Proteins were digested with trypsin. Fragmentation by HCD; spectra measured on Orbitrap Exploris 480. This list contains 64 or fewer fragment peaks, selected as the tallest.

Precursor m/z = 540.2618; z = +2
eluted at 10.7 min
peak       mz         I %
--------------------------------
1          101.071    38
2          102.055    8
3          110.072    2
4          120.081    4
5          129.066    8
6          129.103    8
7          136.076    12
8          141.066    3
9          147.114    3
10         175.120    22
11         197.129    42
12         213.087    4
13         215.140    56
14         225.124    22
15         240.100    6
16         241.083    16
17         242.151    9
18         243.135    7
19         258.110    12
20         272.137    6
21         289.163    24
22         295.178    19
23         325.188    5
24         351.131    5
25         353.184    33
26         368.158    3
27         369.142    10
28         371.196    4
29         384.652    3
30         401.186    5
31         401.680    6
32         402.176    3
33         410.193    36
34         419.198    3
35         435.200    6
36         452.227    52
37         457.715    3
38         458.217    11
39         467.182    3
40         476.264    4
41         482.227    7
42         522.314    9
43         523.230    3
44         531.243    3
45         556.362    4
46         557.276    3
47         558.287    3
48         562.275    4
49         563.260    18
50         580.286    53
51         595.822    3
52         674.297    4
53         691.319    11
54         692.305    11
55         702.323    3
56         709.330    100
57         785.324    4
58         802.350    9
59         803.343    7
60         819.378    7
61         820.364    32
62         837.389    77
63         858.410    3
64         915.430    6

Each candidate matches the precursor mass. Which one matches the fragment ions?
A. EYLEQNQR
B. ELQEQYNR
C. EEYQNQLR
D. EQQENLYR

B
Count the b and y ions that match: 1 for A, 9 for B, 1 for C and 2 for D.

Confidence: high
Matched peaks:
y5 709.330
y6 837.389
a2 215.140
y4 580.286
y3 452.227
imm(Q) 101.071
y6-H2O++ 410.193
b3-H2O 353.184
y6-NH3 820.364
y2 289.163
y1 175.120
b2-H2O 225.124
y4-NH3 563.260
int. QE 258.110
imm(Y) 136.076
y5-NH3 692.305
y5-H2O 691.319
int. LQ 242.151
a1 102.055
b4-H2O 482.227
b2 243.135
y6-H2O 819.378
int. QE-H2O 240.100
y2-NH3 272.137
y3-NH3 435.200
y4-H2O 562.275
b3 371.196
y6++ 419.198